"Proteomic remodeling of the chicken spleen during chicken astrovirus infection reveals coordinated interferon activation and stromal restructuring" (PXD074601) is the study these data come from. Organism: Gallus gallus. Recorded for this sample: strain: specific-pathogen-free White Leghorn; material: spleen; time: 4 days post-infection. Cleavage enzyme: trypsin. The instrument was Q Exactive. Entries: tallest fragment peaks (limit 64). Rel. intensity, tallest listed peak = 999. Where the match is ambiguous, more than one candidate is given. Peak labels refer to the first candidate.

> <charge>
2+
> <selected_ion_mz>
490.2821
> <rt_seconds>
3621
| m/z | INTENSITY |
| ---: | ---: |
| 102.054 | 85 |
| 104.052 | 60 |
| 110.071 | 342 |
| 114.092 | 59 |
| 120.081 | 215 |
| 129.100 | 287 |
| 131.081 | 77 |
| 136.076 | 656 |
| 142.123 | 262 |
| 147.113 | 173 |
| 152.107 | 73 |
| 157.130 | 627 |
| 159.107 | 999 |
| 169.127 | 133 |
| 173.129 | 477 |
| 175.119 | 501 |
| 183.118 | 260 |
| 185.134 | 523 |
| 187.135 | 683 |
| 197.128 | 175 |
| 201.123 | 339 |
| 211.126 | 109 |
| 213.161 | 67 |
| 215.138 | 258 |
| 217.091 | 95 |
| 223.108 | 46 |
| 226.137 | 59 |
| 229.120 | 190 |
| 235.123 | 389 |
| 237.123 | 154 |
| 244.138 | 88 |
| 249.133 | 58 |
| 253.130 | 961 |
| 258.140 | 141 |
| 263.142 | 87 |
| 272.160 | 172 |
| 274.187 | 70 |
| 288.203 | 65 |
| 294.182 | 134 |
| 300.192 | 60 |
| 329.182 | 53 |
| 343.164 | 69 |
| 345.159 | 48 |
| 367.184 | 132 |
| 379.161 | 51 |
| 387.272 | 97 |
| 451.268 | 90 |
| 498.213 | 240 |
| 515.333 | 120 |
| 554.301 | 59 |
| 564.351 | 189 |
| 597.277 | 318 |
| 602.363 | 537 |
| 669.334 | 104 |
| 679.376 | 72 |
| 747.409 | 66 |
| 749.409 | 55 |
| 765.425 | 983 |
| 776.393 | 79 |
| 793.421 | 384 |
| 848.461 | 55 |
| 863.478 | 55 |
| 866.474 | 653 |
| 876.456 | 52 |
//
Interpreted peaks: y1 +R (175.119), y2 +V (274.187), y3 +I (387.272), y4 +Q (515.333), y5 +S (602.363), y6 +Y (765.425), y7 +T (866.474), b2 +IT (215.138), y6-H2O (747.409), y7-H2O (848.461), b2-H2O (197.128), SQI internal (329.182), YSQ internal (379.161), imm. Y (136.076)
Peptide matches:
1. ITYSQIVR [confident]
Molecular formula: C44H74N12O13
Precursor error: -0.2 ppm
Intensity explained: 29%
Backbone bonds with an ion: 7 of 7
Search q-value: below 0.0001
Order not shown by the fragments: none